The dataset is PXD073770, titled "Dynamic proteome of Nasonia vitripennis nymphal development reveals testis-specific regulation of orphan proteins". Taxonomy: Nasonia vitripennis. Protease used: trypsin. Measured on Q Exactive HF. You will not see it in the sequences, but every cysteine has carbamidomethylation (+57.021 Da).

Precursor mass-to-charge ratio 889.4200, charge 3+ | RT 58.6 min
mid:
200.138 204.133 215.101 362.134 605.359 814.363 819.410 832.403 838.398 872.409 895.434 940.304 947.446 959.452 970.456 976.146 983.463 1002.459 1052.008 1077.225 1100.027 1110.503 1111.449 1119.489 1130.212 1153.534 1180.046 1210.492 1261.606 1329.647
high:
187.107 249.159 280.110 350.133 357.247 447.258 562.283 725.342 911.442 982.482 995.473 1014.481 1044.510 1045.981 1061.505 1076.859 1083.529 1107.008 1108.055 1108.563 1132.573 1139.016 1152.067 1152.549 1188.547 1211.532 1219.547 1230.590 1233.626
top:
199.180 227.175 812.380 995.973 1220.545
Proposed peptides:
- LLYGESSMTHAM[+15.9949]VFTAVSYDKDGK, 0.55
- LLYGESSM[+15.9949]THAMVFTAVSYDKDGK, 0.45
Same sequence; the site is what is uncertain.
Source protein: Bleomycin hydrolase (100117484, A0A7M7H9Q7)
Protein's organism: Nasonia vitripennis
Neutral mass: 2665.238 Da
Peak identities (top candidate):
y2 204.133
y5 562.283
y6 725.342
y7 812.380
y8 911.442
y9 982.482
y10 1083.529
y11 1230.590
y12 1329.647
y18^2 1002.459
y19^2 1045.981
y21^2 1139.016
y22^2 1220.545
b2 227.175
b4 447.258
b20^2 1110.503
y2-17 187.107
y18-64^2 970.456
y21-64^2 1107.008
y22-64^2 1188.547
y22-18^2 1211.532
a2 199.180
int(YGE) 350.133